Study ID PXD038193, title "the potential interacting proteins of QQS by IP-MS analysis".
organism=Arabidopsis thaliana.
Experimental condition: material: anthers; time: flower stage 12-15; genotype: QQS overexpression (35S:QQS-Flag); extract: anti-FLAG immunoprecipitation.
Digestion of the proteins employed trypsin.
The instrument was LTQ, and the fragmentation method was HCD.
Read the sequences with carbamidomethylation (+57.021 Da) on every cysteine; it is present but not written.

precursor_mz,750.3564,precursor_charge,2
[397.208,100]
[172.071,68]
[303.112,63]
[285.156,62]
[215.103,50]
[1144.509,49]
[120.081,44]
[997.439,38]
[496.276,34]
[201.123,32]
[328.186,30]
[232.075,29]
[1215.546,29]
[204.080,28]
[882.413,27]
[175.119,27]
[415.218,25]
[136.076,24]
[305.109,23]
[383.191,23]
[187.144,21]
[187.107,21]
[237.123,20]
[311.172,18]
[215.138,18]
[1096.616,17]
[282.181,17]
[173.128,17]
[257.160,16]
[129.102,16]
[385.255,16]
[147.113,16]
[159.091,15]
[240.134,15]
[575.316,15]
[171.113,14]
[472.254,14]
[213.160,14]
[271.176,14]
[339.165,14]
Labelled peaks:
mz,ion
175.12,y1 +R
575.32,y5
882.41,y7 +CF
997.44,y8 +D
1144.51,y9 +F
1215.55,y10 +A
172.07,b2 +GN
285.16,b3 +L
271.18,y2-NH3
339.17,b4-NH3
257.16,a3
120.08,immonium F
Top candidate: GNLAFDCFSEAIR
Chance of being right: 90%
Runners-up: n/a
Modifications: only the fixed ones
Chemical formula: C65H98N18O21S
Theoretical neutral mass: 1498.6875 Da
Precursor error: +7.2 ppm
Bond coverage: 7 of 12
Order not fixed by the main ion series: G1-N2, C7-F8, S9-I12